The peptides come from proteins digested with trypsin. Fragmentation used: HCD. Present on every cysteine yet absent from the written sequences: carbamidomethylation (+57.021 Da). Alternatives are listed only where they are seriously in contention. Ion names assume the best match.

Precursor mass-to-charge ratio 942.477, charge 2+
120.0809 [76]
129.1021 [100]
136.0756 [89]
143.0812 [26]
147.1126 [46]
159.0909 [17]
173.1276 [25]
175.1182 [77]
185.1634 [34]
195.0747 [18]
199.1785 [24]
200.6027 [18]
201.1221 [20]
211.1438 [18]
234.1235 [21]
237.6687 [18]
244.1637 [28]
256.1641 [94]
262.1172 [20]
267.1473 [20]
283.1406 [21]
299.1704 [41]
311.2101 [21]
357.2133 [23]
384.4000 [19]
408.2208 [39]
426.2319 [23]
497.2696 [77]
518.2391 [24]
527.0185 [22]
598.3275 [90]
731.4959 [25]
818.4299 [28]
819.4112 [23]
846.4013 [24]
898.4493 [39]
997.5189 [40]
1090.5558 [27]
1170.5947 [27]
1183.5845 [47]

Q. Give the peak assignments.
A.
* 147.1126 = y1
* 598.3275 = y5
* 898.4493 = y7
* 997.5189 = y8
* 1183.5845 = y9
* 143.0812 = b1
* 256.1641 = b2
* 357.2133 = b3
* 129.1021 = y1-H2O
* 426.2319 = b4-H2O
* 497.2696 = b5-H2O
* 136.0756 = imm(Y)
* 159.0909 = imm(W)

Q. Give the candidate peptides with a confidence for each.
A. [+43.0058]-VITSAWWVYHHQVSK 99%

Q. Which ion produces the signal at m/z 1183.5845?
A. m/z 1183.5845 is assigned as y9, that is, the last 9 residues (WVYHHQVSK), charge 1+.

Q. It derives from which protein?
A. Ribosome quality control complex subunit NEMF (NEMF, O60524), residues 608 to 622.

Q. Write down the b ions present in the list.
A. b1, b2 and b3.

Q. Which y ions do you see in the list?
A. y1, y5, y7, y8 and y9.